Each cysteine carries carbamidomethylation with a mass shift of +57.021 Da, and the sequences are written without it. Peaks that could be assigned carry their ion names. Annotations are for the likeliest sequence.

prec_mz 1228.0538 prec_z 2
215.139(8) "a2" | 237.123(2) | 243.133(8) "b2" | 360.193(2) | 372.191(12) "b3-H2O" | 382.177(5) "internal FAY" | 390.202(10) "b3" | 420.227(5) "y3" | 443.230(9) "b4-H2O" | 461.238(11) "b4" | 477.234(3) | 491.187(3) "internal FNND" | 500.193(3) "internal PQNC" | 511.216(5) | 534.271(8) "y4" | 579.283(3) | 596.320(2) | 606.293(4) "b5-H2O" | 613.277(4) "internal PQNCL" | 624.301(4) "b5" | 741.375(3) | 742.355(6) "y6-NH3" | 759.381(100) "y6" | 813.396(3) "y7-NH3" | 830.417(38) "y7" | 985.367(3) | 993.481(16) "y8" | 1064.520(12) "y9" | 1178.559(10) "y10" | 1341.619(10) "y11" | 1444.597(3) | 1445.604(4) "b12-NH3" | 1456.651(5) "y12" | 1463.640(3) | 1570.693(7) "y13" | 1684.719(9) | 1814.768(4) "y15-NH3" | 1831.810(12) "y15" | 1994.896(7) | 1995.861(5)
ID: EIFAYFNNDYNAYAPQNCLK - 99%
PTMs: only the fixed ones | Chemical formula: C112H155N27O34S | Monoisotopic mass: 2454.0950 Da | Cleavages seen: 14 of 19 | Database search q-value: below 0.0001 | Protein match: DUF72 domain-containing protein (aq_926, O67070) | Location: 222-241 | Stretches of unproven order: E1-I2, F6-N7, P15-Q16, C18-K20

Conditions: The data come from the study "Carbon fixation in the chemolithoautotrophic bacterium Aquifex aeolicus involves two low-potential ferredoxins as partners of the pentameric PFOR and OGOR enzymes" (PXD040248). Sample species: Aquifex aeolicus. Cleavage enzyme: trypsin. Setup: Q Exactive, HCD.